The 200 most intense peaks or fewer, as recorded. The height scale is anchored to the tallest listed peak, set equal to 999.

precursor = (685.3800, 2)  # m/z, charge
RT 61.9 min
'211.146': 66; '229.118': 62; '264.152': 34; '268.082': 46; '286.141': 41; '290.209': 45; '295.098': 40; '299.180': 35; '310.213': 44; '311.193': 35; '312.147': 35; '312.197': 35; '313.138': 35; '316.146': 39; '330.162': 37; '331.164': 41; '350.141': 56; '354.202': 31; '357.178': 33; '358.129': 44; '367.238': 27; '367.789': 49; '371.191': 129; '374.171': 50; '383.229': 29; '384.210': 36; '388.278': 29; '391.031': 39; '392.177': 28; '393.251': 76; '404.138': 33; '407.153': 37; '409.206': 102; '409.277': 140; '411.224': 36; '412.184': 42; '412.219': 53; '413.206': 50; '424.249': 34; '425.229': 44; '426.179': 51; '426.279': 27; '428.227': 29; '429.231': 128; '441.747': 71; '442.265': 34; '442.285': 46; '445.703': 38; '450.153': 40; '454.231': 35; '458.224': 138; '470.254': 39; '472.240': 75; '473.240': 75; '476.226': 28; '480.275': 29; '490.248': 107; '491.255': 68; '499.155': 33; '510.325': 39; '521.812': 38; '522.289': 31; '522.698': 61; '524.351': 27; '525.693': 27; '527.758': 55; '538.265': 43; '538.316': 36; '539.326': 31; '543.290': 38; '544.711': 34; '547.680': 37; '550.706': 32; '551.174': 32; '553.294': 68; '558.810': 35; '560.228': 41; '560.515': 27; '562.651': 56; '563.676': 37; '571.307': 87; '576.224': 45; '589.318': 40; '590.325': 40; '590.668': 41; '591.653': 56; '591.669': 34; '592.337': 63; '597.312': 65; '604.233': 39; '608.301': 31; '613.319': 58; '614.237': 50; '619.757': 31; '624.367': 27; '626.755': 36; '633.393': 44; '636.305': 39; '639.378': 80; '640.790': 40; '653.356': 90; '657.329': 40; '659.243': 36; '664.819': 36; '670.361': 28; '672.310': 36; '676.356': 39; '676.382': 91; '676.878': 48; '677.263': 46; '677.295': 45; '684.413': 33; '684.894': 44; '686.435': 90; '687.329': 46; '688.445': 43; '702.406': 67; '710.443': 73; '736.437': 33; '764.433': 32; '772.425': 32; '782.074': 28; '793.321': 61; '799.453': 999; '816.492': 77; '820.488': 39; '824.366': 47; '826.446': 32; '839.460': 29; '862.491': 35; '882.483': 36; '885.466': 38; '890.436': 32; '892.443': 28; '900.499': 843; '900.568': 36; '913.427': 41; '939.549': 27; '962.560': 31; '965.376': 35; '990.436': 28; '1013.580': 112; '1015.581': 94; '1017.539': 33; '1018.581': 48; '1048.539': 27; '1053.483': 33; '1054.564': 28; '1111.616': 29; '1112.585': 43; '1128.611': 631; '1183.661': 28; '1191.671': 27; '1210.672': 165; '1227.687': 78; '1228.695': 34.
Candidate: AAVDLTPIVVEDK, almost certain, 99%
PTMs: none | Formula: C61H104N14O21 | Share of listed intensity explained: 41% | Bonds covered: 8 of 12 | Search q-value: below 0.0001 | Source protein: Chromodomain-helicase-DNA-binding protein 4 (CHD4, F1N3F6) | Protein positions: 1676-1688
Peak annotations:
mz,ion
229.118,internal-DL
286.141,internal-AVD
310.213,internal-PIV
357.178,b4
409.277,internal-PIVV
429.231,internal-VDLT
441.747,y8-H2O++
442.265,a5
470.254,b5
472.240,y4-H2O
490.248,y4
491.255,y4 isotope
553.294,b6-H2O
571.307,b6
589.318,y5
676.382,parent-H2O++
676.878,parent-H2O++ isotope
702.406,y6
799.453,y7
862.491,b9-H2O
882.483,y8-H2O
900.499,y8
1013.580,y9
1128.611,y10
1227.687,y11
1228.695,y11 isotope

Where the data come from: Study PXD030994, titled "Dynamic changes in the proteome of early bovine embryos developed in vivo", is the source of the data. The sample was obtained from Bos taurus. The sample: strain: Holstein (donor dams); material: pooled embryos; setting: developed in vivo; time: blastocyst. enzyme=trypsin. The measurements were made on timsTOF Pro.